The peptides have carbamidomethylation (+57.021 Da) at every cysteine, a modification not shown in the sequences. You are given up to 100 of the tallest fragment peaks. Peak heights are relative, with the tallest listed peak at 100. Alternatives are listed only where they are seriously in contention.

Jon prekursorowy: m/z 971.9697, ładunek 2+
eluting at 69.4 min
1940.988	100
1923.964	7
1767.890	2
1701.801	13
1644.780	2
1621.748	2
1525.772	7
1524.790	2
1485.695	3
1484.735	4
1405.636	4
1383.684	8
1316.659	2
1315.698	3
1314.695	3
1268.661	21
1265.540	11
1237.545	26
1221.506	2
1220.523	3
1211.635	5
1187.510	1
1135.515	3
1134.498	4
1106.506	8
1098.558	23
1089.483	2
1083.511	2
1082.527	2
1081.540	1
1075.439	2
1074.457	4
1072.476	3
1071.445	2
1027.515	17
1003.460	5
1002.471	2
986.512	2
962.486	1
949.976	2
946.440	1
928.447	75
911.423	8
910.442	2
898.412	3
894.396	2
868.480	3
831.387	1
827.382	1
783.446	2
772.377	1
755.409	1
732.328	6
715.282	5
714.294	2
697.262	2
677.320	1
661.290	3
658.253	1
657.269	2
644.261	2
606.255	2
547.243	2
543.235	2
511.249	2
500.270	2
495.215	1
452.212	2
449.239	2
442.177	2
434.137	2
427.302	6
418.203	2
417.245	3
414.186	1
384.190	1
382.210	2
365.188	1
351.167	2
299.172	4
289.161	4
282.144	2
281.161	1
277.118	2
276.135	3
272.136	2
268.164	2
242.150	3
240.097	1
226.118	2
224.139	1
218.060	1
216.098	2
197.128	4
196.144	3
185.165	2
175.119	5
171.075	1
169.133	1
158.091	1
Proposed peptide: QIGCTDGLAVPVANEENR [confident, 99%]
Modifications: only the fixed ones
Molecular formula: C79H131N25O30S
Calculated monoisotopic mass: 1941.9214 Da
Backbone bonds with an ion: 16 of 17
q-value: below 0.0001
Protein: Coiled-coil domain-containing protein 39 (g.26357, A0A1B6ELZ2)
Precursor neutral mass: 1941.925 Da
Order not shown by the fragments: Q1-I2
Interpreted peaks: {"175.119": "y1", "289.161": "y2", "418.203": "y3", "547.243": "y4", "661.290": "y5", "732.328": "y6", "831.387": "y7", "928.447": "y8", "1027.515": "y9", "1098.558": "y10", "1211.635": "y11", "1268.661": "y12", "1383.684": "y13", "1484.735": "y14", "1644.780": "y15", "1701.801": "y16", "242.150": "b2", "299.172": "b3", "158.091": "y1-NH3", "272.136": "y2-NH3", "644.261": "y5-NH3", "910.442": "y8-H2O", "911.423": "y8-NH3", "224.139": "b2-H2O", "281.161": "b3-H2O", "282.144": "b3-NH3", "442.177": "b4-NH3", "657.269": "b6-H2O", "658.253": "b6-NH3", "714.294": "b7-H2O", "898.412": "b9-H2O", "169.133": "int. VP-CO", "197.128": "int. VP", "218.060": "int. GC", "268.164": "int. AVP", "382.210": "int. PVAN", "434.137": "int. GCTD", "511.249": "int. PVANE"}

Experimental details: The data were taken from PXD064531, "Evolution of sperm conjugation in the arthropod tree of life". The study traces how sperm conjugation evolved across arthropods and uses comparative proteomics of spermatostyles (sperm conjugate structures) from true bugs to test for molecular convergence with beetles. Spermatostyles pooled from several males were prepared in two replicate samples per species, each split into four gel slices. Experimental condition: organism: Cuerna striata; material: spermatostyles (pooled from several males); extract: SDS-PAGE gel slice, in-gel tryptic digest; fraction: gel slice 2. Enzyme used for proteolysis: trypsin. The experiment used Orbitrap Fusion Lumos as its mass spectrometer.